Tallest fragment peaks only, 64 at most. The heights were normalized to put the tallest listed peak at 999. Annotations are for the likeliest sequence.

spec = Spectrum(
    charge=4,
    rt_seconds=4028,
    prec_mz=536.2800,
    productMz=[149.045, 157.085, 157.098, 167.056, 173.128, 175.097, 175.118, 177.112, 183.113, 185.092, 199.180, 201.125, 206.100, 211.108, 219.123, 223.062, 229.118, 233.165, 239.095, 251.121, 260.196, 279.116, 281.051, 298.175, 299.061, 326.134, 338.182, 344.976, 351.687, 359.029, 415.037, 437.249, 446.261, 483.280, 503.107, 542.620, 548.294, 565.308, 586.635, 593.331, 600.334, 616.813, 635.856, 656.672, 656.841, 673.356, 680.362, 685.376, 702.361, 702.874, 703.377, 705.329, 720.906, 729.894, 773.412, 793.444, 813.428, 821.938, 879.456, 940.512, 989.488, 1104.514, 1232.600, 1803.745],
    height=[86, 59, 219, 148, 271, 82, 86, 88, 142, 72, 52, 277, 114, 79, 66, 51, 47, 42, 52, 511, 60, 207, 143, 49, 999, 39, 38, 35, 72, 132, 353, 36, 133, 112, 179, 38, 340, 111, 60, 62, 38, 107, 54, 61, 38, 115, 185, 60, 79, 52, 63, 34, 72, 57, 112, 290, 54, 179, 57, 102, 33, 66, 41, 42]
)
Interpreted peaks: 175.118 y1 +R, 338.182 y2 +Y, 437.249 y3 +V, 565.308 y4 +Q, 702.361 y5 +H, 351.687 y5++, 989.488 y7 +TW, 1104.514 y8 +D, 1232.600 y9 +K, 616.813 y9++, 673.356 y10++ +I, 729.894 y11++ +L, 773.412 y12++ +S, 821.938 y13++ +P, 548.294 y13+++, 879.456 y14++ +D, 586.635 y14+++, 157.098 b2 +GV, 656.672 b17+++, 813.428 y13-NH3++, 298.175 PSL internal
Interpretation: GVEVDPSLIKDTWHQVYR
Certainty: 0.99
Mods: none
Molecular formula: C97H148N26O29
Source protein: Dynamin-like GTPase OPA1, mitochondrial (OPA1, O60313)
Residues: 825-842
Neutral mass: 2141.091 Da
Residues whose order the peaks leave open: G1-V2, E3-V4, T12-W13

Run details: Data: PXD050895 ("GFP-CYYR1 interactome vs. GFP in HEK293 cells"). The sample originates from Homo sapiens. The sample: strain: HEK293; material: cell lysate; extract: GFP-Trap affinity pull-down. Proteins were digested with trypsin. Fragment spectra were generated by HCD and measured on Q Exactive HF-X.